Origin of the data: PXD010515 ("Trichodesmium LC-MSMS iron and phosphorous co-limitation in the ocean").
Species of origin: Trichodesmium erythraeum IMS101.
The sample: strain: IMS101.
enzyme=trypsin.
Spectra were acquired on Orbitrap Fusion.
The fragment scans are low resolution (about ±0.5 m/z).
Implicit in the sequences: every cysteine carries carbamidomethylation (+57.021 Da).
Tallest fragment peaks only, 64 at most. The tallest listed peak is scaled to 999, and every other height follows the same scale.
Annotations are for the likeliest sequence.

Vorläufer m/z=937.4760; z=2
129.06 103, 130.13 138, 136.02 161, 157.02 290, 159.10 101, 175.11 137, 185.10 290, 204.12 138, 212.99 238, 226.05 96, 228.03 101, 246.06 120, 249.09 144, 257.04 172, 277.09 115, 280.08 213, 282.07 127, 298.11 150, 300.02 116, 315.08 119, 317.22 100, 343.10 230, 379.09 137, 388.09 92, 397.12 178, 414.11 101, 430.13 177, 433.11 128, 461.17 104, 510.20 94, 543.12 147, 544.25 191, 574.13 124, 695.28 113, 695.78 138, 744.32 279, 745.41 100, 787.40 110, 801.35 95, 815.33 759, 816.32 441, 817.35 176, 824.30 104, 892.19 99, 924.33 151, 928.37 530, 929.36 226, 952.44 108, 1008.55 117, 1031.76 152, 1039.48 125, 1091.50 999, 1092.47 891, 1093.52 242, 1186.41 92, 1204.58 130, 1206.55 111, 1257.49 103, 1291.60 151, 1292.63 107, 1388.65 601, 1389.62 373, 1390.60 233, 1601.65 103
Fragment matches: 175.11: y1 +R, 430.13: y4 +SPA, 543.12: y5 +L, 744.32: y7 +NS, 815.33: y8 +A, 1091.50: y10 +YI, 1204.58: y11 +I, 1291.60: y12 +S, 1388.65: y13 +P, 157.02: y1-H2O, 228.03: y2-H2O, 257.04: b2-NH3, 246.06: y2 or a2, 343.10: y3 or a3, 136.02: Imm-Y, 745.41: y7 13C, 816.32: y8 13C, 1292.63: y12 13C, 1389.62: y13 13C
Potential peptides:
- WSPDPSIYIANSLSPAR 99%
Mods: none
Mass error: +0.2 ppm
Explained intensity: 43%
Bond coverage: 9 of 16
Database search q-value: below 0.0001
Protein: Transcription termination/antitermination protein NusA (nusA, Q10XM1)
Precursor neutral mass: 1872.937 Da